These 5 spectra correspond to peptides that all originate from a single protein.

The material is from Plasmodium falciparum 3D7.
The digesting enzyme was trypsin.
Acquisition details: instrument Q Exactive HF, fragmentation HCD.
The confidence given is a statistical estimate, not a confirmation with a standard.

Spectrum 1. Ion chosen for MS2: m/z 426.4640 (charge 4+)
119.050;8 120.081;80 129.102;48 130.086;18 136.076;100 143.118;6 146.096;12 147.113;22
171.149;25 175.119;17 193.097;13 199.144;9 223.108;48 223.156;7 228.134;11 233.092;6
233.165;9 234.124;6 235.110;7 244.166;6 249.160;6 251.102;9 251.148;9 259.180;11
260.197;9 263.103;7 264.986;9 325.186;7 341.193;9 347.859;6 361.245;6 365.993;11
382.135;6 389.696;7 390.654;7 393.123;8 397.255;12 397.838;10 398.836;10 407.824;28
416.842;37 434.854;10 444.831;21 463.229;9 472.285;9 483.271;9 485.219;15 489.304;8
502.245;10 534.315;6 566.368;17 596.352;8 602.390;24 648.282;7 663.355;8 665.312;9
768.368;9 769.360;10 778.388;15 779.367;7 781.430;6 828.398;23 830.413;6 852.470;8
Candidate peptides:
1. KVC[Carbamidomethyl]NYLFDEHHLK	high, 99%
Annotated peaks: 120.081 (imm F); 129.102 (y1-H2O); 130.086 (y1-NH3); 136.076 (imm Y); 147.113 (y1); 260.197 (y2); 382.135 (int DEH); 389.696 (b6++); 397.255 (y3); 463.229 (b7++); 485.219 (b4-NH3); 502.245 (b4); 534.315 (y4); 648.282 (b5-NH3); 663.355 (y5); 665.312 (b5); 778.388 (b6); 779.367 (y12-NH3++)

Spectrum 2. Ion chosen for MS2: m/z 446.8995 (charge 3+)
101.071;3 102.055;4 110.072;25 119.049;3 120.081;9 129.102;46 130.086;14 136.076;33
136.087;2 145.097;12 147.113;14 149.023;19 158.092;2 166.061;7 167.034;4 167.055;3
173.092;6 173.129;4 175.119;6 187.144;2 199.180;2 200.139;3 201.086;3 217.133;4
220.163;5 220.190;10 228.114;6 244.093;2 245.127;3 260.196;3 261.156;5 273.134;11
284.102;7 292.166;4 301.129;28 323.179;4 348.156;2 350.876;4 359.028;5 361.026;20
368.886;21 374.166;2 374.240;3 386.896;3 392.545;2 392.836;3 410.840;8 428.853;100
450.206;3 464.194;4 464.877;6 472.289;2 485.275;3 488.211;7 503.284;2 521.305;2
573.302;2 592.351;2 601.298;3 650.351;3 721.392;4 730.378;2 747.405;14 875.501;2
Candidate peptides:
1. YHYKPFENIK	high, 99%
Annotated peaks: 102.055 (imm E); 110.072 (imm H); 120.081 (imm F); 129.102 (y1-H2O); 130.086 (y1-NH3); 136.076 (imm Y); 147.113 (y1); 260.196 (y2); 273.134 (a2); 301.129 (b2); 374.240 (y3); 392.545 (y9+++); 464.194 (b3); 485.275 (y4-H2O); 488.211 (int PFEN); 503.284 (y4); 601.298 (int PFENI); 650.351 (y5); 730.378 (y6-NH3); 747.405 (y6); 875.501 (y7)

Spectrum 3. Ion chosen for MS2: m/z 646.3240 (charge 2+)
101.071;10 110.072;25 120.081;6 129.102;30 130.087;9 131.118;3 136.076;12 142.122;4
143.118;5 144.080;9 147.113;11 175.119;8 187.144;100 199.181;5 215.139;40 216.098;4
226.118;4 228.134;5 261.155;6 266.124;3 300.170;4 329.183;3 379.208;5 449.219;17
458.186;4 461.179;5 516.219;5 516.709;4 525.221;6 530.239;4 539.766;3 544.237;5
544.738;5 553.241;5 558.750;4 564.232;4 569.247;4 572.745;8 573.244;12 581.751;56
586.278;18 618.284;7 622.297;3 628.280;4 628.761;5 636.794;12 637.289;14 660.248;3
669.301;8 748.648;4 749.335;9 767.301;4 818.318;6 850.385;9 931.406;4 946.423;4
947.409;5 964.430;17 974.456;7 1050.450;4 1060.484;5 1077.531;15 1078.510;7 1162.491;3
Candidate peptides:
1. TLLNTYHGMNK	high, 99%
Annotated peaks: 110.072 (imm H); 129.102 (y1-H2O); 130.087 (y1-NH3); 136.076 (imm Y); 147.113 (y1); 187.144 (a2); 215.139 (b2); 216.098 (int NT); 228.134 (int LN); 261.155 (y2); 329.183 (int LNT); 449.219 (y4); 516.219 (int NTYH); 569.247 (y5-NH3); 586.278 (y5); 749.335 (y6); 850.385 (y7); 946.423 (y8-H2O); 947.409 (y8-NH3); 964.430 (y8); 1060.484 (y9-NH3)

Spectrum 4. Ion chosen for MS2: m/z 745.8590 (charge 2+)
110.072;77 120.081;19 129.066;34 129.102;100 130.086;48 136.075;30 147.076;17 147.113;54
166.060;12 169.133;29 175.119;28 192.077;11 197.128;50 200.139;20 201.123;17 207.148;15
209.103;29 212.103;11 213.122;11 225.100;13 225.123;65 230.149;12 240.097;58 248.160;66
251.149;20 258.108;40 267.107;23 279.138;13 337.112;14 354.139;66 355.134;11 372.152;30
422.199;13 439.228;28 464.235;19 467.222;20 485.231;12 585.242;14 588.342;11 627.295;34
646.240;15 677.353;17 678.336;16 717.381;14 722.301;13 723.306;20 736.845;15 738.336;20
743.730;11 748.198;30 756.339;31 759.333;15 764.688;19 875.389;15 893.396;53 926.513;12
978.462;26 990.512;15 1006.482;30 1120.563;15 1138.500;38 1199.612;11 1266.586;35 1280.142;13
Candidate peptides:
1. EQNILHEYSETK	high, 99%
Annotated peaks: 110.072 (imm H); 129.102 (y1-H2O); 130.086 (y1-NH3); 136.075 (imm Y); 147.113 (y1); 230.149 (y2-H2O); 240.097 (b2-H2O); 248.160 (y2); 251.149 (int LH); 258.108 (b2); 267.107 (int HE); 354.139 (b3-H2O); 372.152 (b3); 464.235 (y4); 467.222 (b4-H2O); 485.231 (b4); 627.295 (y5); 736.845 (prec-H2O++); 738.336 (y6-H2O); 756.339 (y6); 875.389 (y7-H2O); 893.396 (y7); 1006.482 (y8)

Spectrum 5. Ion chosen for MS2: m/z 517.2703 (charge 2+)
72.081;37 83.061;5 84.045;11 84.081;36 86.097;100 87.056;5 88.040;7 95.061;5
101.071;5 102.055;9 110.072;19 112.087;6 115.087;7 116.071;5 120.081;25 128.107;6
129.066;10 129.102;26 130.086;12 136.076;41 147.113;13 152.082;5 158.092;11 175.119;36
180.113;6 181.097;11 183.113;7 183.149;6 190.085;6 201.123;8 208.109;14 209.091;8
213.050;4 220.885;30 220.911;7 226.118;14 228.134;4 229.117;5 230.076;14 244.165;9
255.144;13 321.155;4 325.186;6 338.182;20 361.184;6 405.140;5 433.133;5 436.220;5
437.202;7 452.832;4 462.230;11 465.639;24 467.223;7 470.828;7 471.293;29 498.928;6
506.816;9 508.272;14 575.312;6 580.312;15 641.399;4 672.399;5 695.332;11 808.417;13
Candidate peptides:
1. QPLDIEYR	high, 99%
Annotated peaks: 84.045 (imm E-H2O); 86.097 (imm L/I); 88.040 (imm D); 101.071 (a1); 102.055 (imm E); 112.087 (imm R-NH3); 136.076 (imm Y); 158.092 (y1-NH3); 175.119 (y1); 208.109 (b2-H2O); 209.091 (b2-NH3); 226.118 (b2); 321.155 (y2-NH3); 338.182 (y2); 436.220 (b4-H2O); 437.202 (b4-NH3); 467.223 (y3); 508.272 (prec-H2O++); 580.312 (y4); 695.332 (y5); 808.417 (y6)

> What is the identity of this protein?
WD repeat-containing protein, putative (PF3D7_1410300, Q8ILZ2).